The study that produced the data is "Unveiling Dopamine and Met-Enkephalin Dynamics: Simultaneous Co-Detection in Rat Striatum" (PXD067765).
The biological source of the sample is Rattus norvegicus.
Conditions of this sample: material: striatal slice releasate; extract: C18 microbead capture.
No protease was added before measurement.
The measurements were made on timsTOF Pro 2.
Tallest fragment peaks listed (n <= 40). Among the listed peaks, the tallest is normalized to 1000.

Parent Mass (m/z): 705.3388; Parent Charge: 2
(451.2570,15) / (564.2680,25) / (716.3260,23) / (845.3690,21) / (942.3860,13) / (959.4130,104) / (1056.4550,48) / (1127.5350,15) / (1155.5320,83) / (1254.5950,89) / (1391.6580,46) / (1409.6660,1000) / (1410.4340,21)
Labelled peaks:
y4 451.2570
b6 716.3260
b7 845.3690
b8-NH3 942.3860
b8 959.4130
b9 1056.4550
a10 1127.5350
b10 1155.5320
b11 1254.5950
precursor 1409.6660
Proposed peptides:
1. SQRTQDENPVVH (very strong, 99%)
Theoretical neutral mass: 1408.6695 Da; Precursor mass error: -4.6 ppm; Explained intensity: 94%; Bond coverage: 6 of 11; From protein: Myelin basic protein (Mbp, P02688); Residues: 101-112; Taxon: Rattus norvegicus; Measured neutral mass: 1408.663 Da